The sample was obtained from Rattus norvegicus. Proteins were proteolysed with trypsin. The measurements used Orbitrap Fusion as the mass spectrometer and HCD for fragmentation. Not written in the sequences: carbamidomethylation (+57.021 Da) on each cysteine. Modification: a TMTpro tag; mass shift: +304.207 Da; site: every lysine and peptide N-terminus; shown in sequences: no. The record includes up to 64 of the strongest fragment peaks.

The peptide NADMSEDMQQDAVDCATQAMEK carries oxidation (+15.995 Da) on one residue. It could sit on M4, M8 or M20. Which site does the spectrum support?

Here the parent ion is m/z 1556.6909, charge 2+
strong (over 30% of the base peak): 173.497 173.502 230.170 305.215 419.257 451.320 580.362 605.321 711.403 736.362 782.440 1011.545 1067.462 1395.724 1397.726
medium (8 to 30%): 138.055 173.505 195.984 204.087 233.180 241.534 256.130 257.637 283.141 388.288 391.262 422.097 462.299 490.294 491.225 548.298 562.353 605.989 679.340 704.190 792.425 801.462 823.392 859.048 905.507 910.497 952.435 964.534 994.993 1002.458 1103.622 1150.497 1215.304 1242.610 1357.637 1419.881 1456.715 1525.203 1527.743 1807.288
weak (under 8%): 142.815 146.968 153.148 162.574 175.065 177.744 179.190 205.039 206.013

The site that agrees with b4 at 736.362, b6 at 952.435 and b7 at 1067.462 is M8 and not M4. y3 at 711.403, y4 at 782.440 and y6 at 1011.545 will fit M8 but will not fit M20. Assigned site M8: NADMSEDM(ox)QQDAVDCATQAMEK.

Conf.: confident, 99%
Peaks accounted for:
305.215,tag ion
391.262,a1
419.257,b1
451.320,y1
462.299,a2
490.294,b2
562.353,y2-H2O
580.362,y2
605.321,b3
711.403,y3
736.362,b4
782.440,y4
823.392,b5
910.497,y5
952.435,b6
1011.545,y6
1067.462,b7
1150.497,b8-CH4SO
1242.610,y8
1357.637,y9
1456.715,y10
1527.743,y11